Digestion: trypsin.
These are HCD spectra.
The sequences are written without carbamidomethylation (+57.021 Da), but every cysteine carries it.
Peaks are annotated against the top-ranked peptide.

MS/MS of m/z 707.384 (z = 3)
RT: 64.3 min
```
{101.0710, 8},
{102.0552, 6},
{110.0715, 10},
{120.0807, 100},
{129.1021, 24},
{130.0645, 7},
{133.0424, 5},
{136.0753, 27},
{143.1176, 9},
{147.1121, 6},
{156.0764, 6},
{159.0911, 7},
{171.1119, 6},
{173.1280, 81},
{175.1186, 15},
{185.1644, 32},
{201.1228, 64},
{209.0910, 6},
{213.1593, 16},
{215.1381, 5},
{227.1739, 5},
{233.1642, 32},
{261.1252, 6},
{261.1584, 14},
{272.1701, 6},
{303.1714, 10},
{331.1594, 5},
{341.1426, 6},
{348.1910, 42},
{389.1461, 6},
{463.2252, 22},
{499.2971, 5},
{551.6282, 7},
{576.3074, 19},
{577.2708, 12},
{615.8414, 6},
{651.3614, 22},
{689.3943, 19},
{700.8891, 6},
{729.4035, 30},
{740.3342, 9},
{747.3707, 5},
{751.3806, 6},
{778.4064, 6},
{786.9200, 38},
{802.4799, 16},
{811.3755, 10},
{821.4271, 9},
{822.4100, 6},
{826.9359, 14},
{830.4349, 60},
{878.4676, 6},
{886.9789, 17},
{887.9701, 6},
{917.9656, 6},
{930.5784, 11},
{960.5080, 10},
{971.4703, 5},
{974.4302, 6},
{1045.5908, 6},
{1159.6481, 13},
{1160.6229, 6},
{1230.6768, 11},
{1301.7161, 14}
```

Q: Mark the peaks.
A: 175.12 y1 +R; 463.23 y4 +SSN; 576.31 y5 +L; 689.39 y6 +L; 802.48 y7 +L; 930.58 y8 +K; 1045.59 y9 +D; 1159.65 y10 +N; 1230.68 y11 +A; 615.84 y11^2; 1301.72 y12 +A; 651.36 y12^2; 700.89 y13^2 +V; 729.40 y14^2 +G; 786.92 y15^2 +N(+0.98); 830.43 y16^2 +S; 886.98 y17^2 +L; 960.51 y18^2 +F; 201.12 b2 +SL; 348.19 b3 +F; 778.41 y15-NH3^2; 821.43 y16-H2O^2; 878.47 y17-NH3^2; 173.13 a2; 143.12 internal-VA-CO; 171.11 internal-VA; 227.17 internal-LL; 233.16 internal-LF-CO; 261.16 internal-LF; 120.08 Imm-F

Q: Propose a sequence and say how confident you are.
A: SLFLSN(+0.98)GVAANDKLLLSSNR
Assignment confidence: 0.99
Other candidates: -

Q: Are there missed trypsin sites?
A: The chain stayed uncut after K13, which makes 1.

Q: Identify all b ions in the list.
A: b2 and b3.